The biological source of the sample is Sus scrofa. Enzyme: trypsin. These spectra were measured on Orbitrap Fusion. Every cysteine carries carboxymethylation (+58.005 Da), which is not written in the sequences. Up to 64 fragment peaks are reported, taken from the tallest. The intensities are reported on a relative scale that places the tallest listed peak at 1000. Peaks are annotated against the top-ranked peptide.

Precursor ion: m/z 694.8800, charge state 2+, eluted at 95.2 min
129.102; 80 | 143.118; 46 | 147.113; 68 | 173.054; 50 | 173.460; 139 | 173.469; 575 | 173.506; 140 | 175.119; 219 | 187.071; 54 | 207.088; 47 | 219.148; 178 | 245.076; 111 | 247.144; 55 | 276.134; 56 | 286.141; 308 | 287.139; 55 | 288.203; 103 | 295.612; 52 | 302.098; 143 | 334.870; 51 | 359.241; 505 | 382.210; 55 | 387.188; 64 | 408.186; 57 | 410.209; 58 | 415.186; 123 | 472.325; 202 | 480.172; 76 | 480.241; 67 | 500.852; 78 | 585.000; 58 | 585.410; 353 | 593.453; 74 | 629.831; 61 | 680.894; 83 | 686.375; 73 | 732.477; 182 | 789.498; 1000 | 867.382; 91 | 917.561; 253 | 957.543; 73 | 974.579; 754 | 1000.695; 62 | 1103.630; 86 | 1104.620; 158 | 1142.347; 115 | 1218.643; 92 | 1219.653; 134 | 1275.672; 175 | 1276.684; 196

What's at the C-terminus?
That is arginine (R).

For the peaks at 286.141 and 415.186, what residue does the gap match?
The gap amounts to 129.045; the matching residue is glutamate (E) at residue mass 129.043.

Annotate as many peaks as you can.
175.12 y1, 288.20 y2, 359.24 y3, 472.33 y4, 585.41 y5, 732.48 y6, 789.50 y7, 917.56 y8, 974.58 y9, 1103.63 y10, 1218.64 y11, 1275.67 y12, 286.14 b3, 415.19 b4, 957.54 y9-NH3, 629.83 y12-NH3++, 143.12 a2, 387.19 a4, 686.38 p-NH3++, 173.05 int. GD, 187.07 int. EG, 245.08 int. DE, 302.10 int. GDE, 1219.65 y11 iso1, 1276.68 y12 iso1

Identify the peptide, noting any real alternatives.
  IGDEGQGFLIALR (prob. 99%)

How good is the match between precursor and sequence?
Calculated m/z 694.8803 implies an error of -0.4 ppm.